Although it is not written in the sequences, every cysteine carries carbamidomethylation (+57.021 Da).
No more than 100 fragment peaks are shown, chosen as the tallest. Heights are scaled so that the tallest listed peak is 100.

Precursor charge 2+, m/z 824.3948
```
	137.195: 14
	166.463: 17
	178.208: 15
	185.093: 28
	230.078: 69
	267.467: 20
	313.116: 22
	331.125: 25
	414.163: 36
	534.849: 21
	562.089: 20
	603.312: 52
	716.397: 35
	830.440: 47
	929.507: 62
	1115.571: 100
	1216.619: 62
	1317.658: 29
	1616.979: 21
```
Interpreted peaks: 230.08 -> b2; 313.12 -> b3-H2O; 331.13 -> b3; 414.16 -> b4-H2O; 603.31 -> y5; 716.40 -> y6; 830.44 -> y7; 929.51 -> y8; 1115.57 -> y10; 1216.62 -> y11; 1317.66 -> y12
Best candidate: NDTTTGEVNINDNIK (high)
Mods: none; Formula: C66H110N20O29; Explained intensity: 78%; Cleavages seen: 8 of 14; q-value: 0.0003; Protein match: protein-serine/threonine phosphatase (PBANKA_0910200, A0A509AHX4); Residues: 245-259; Taxon: Plasmodium berghei; Measured neutral mass: 1646.775 Da; Residues whose order the peaks leave open: N1-D2, G6-E7, N11-K15

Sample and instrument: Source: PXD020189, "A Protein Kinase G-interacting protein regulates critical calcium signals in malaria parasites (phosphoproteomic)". This one is from Plasmodium berghei ANKA. The sample: strain: ANKA. Cleavage enzyme: trypsin. Mass spectrometer used: Orbitrap Fusion Lumos.